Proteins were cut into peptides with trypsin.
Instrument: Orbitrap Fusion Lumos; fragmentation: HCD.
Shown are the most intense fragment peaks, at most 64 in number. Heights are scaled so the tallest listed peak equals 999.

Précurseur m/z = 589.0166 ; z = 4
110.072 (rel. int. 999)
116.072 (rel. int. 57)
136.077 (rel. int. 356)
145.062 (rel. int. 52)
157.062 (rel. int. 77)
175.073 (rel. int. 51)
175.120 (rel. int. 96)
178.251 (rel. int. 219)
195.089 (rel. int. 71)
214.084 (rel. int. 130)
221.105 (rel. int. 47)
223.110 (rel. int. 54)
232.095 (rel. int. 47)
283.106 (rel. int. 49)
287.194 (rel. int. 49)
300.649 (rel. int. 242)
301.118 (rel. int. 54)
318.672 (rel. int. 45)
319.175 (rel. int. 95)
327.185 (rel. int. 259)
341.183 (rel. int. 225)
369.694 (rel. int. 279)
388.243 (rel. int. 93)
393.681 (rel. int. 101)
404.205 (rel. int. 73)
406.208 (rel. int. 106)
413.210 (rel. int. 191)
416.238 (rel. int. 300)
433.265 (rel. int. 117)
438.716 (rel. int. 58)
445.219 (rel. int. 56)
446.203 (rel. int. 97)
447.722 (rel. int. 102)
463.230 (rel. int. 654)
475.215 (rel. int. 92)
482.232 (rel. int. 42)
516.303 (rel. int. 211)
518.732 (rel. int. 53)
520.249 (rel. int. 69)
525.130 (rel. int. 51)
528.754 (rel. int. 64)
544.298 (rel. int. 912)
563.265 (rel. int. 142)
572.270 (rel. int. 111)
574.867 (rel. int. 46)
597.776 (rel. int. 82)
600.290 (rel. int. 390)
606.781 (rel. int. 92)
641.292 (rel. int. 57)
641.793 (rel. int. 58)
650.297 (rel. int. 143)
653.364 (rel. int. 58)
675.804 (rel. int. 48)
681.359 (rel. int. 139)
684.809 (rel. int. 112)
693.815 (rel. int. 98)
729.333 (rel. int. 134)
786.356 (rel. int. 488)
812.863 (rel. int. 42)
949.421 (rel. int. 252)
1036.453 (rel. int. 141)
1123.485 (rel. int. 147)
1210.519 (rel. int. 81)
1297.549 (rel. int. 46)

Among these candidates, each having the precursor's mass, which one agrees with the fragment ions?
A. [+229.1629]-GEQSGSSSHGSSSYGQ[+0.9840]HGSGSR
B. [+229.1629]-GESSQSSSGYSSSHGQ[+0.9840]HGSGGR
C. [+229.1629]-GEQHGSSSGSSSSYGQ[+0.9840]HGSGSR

C fits best.

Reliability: very strong
Peak annotations: Imm-H at 110.072 | b3 at 544.298 | y5 at 463.230 | y8 at 786.356 | y6 at 600.290 | Imm-Y at 136.077 | b2 at 416.238 | b5^2+ at 369.694 | y9 at 949.421 | y6^2+ at 300.649 | b4^2+ at 341.183 | a3 at 516.303 | b6^2+ at 413.210 | y11 at 1123.485 | b12-H2O^2+ at 650.297 | b10-H2O^2+ at 563.265 | y10 at 1036.453 | b4 at 681.359 | y7 at 729.333 | internal GSS-H2O at 214.084 | b10^2+ at 572.270 | y4 at 406.208 | b7-H2O^2+ at 447.722 | y8^2+ at 393.681 | b13-H2O^2+ at 693.815 | y5-NH3 at 446.203 | y1 at 175.120 | y3 at 319.175 | a2 at 388.243 | y9^2+ at 475.215 | b11-H2O^2+ at 606.781 | y12 at 1210.519 | internal SS-H2O at 157.062 | b6-H2O^2+ at 404.205 | internal HG at 195.089 | b9^2+ at 528.754 | a4 at 653.364 | y5-H2O at 445.219 | y5-H2O^2+ at 223.110 | y10^2+ at 518.732 | internal GS at 145.062 | internal SS at 175.073 | b1 at 287.194 | internal GSS at 232.095 | y13 at 1297.549 | b15^2+ at 812.863